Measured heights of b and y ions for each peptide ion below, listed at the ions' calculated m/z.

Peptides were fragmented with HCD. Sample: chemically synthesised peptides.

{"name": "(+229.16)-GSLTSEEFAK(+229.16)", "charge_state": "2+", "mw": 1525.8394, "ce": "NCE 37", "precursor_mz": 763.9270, "peak_list": [[287.1917, 39.0, "b1"], [374.2237, 88.0, "b2"], [376.2757, 100.0, "y1"], [447.3128, 67.0, "y2"], [487.3078, 64.0, "b3"], [588.3555, 56.0, "b4"], [594.3813, 66.0, "y3"], [675.3875, 30.0, "b5"], [723.4238, 46.0, "y4"], [804.4301, 64.0, "b6"], [852.4664, 22.0, "y5"], [933.4727, 99.0, "b7"], [939.4985, 45.0, "y6"], [1040.5461, 39.0, "y7"], [1080.5410, 50.0, "b8"], [1151.5781, 33.0, "b9"], [1153.6302, 15.0, "y8"], [1240.6622, 9.0, "y9"]]}

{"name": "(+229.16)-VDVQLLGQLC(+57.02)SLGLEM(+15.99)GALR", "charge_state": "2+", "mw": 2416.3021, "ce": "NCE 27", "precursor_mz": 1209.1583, "peak_list": [[175.1190, 19.0, "y1"], [288.2030, 11.0, "y2"], [329.2386, 26.0, "b1"], [359.2401, 5.0, "y3"], [416.2616, 15.0, "y4"], [444.2656, 95.0, "b2"], [543.3340, 44.0, "b3"], [563.2970, 25.0, "y5"], [671.3926, 47.0, "b4"], [692.3396, 12.0, "y6"], [784.4766, 71.0, "b5"], [805.4236, 7.0, "y7"], [862.4451, 32.0, "y8"], [897.5607, 100.0, "b6"], [954.5822, 17.0, "b7"], [975.5292, 6.0, "y9"], [1062.5612, 19.0, "y10"], [1082.6407, 31.0, "b8"], [1195.7247, 34.0, "b9"], [1222.5918, 29.0, "y11"], [1335.6759, 22.0, "y12"], [1355.7555, 8.0, "b10"], [1463.7345, 11.0, "y13"], [1520.7560, 37.0, "y14"], [1555.8716, 11.0, "b12"], [1633.8400, 10.0, "y15"], [1746.9241, 11.0, "y16"]]}

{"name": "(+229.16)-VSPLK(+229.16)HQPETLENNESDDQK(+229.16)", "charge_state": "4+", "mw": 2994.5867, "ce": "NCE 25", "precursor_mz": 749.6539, "peak_list": [[376.2757, 28.6, "y1"], [504.3343, 28.6, "y2"], [606.6890, 28.6, "b12+++"], [619.3613, 28.6, "y3"], [624.8951, 28.6, "b7++"], [644.7034, 14.3, "b13+++"], [682.7177, 28.6, "b14+++"], [725.7319, 100.0, "b15+++"], [734.3882, 42.8, "y4"], [754.7426, 28.6, "b16+++"], [793.0848, 28.6, "b17+++"], [821.4202, 57.1, "y5"], [831.4272, 14.3, "b18+++"], [874.1133, 14.3, "b19+++"], [909.5299, 14.3, "b12++"]]}

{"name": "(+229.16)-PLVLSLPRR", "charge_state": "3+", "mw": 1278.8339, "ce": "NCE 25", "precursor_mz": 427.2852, "peak_list": [[175.1190, 38.0, "y1"], [214.6400, 30.0, "y3++"], [271.1821, 10.0, "y4++"], [314.6981, 15.0, "y5++"], [331.2201, 1.0, "y2"], [371.2401, 16.0, "y6++"], [420.7743, 3.0, "y7++"], [428.2728, 82.0, "y3"], [440.3070, 46.0, "b2"], [477.3164, 4.0, "y8++"], [539.3754, 100.0, "b3"], [541.3569, 8.0, "y4"], [553.3684, 36.0, "b8++"], [628.3889, 25.0, "y5"], [652.4595, 30.0, "b4"], [739.4915, 50.0, "b5"], [741.4730, 10.0, "y6"], [840.5414, 2.0, "y7"], [852.5756, 6.0, "b6"], [953.6255, 1.0, "y8"]]}

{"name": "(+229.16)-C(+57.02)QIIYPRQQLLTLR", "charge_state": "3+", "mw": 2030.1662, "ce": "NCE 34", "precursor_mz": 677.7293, "peak_list": [[175.1190, 100.0, "y1"], [288.2030, 14.3, "y2"], [518.2595, 28.6, "b2"], [580.8260, 14.3, "b7++"], [631.3435, 57.1, "b3"], [644.3802, 14.3, "y10++"], [708.8846, 14.3, "b9++"], [744.4276, 42.8, "b4"], [765.4266, 28.6, "b10++"], [821.4936, 14.3, "y13++"], [821.9687, 42.8, "b11++"], [871.5359, 28.6, "y7"], [872.4925, 42.8, "b12++"], [907.4909, 28.6, "b5"], [929.0345, 28.6, "b13++"]]}

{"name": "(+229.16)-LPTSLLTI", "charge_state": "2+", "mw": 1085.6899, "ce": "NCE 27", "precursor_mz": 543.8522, "peak_list": [[132.1019, 6.0, "y1"], [233.1496, 74.0, "y2"], [343.2543, 6.0, "b1"], [346.2336, 3.0, "y3"], [541.3547, 2.0, "b3"], [628.3867, 27.0, "b4"], [741.4708, 100.0, "b5"], [854.5549, 81.0, "b6"], [955.6025, 7.0, "b7"]]}

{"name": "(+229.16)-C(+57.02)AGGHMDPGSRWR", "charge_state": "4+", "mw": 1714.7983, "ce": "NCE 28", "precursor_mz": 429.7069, "peak_list": [[175.1190, 2.0, "y1"], [356.6736, 10.0, "b5++"], [379.7065, 100.0, "y6++"], [381.1822, 2.0, "y9+++"], [390.2009, 2.0, "b1"], [422.1938, 2.0, "b6++"], [437.2199, 2.0, "y7++"], [479.7072, 52.0, "b7++"], [502.7402, 6.0, "y8++"], [518.2595, 2.0, "b3"], [575.2809, 8.0, "b4"]]}